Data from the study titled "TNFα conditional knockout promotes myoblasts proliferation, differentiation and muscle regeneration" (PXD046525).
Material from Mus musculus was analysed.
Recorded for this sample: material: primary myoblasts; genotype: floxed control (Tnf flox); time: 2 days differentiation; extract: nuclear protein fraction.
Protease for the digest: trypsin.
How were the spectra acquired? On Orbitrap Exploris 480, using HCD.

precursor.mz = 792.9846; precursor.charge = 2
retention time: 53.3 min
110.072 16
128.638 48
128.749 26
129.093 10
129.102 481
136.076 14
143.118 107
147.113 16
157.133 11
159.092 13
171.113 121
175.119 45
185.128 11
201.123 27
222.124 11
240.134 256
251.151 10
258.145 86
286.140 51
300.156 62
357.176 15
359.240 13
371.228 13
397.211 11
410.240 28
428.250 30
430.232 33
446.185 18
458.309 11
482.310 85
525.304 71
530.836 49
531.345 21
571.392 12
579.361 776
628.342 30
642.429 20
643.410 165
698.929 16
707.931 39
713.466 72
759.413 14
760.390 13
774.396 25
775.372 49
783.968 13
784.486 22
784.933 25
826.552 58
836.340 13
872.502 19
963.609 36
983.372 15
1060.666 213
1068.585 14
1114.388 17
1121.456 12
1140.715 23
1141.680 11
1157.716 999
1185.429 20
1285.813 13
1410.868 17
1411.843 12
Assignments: 175.119 (y1 +R), 359.240 (y3 +LA), 458.309 (y4 +V), 571.392 (y5 +L), 642.429 (y6 +A), 713.466 (y7 +A), 826.552 (y8 +L), 963.609 (y9 +H), 482.310 (y9 2+), 1060.666 (y10 +P), 530.836 (y10 2+), 1157.716 (y11 +P), 579.361 (y11 2+), 1285.813 (y12 +K), 643.410 (y12 2+), 707.931 (y13 2+ +E), 171.113 (b2 +GL), 300.156 (b3 +E), 428.250 (b4 +K), 525.304 (b5 +P), 759.413 (b7 +PH), 872.502 (b8 +L), 698.929 (y13-H2O 2+), 410.240 (b4-H2O), 143.118 (a2), 157.133 (int LA-CO), 185.128 (int LA), 240.134 (int EK-H2O), 251.151 (int HL), 258.145 (int EK), 371.228 (int LEK), 110.072 (imm. H)
Ranking: {"GLEKPPHLAALVLAR": "99%"}
Formula: C73H125N21O18
Monoisotopic mass: 1583.9511 Da
Explained intensity: 76%
Protein match: N-acylneuraminate cytidylyltransferase (Cmas, Q99KK2)
Residues: 36-50
Stretches of unproven order: G1-L2, L13-A14